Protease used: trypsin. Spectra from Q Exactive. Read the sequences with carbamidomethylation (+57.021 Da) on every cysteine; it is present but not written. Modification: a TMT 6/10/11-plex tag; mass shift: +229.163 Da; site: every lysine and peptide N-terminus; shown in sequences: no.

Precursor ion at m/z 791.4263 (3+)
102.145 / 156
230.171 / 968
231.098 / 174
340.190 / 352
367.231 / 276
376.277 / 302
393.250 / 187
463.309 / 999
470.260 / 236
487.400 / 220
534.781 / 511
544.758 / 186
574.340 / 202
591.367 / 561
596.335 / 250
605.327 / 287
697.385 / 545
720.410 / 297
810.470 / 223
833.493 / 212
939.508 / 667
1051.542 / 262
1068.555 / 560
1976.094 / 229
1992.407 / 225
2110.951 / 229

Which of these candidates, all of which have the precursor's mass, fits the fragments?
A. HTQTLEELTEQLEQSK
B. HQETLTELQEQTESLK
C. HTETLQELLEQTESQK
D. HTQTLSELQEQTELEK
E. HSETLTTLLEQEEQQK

A, namely HTQTLEELTEQLEQSK. Ion types: b and y; matched: 13 for A, 7 for B, 9 for C, 5 for D and 2 for E.

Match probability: 99%
Identified fragments: cleaved tag 230.171; internal TE 231.098; b4-H2O^2 340.190; b1 367.231; y1 376.277; y2 463.309; b6^2 470.260; b7^2 534.781; y3-NH3 574.340; y3 591.367; b3 596.335; b4 697.385; y4 720.410; b5 810.470; y5 833.493; b6 939.508; b7 1068.555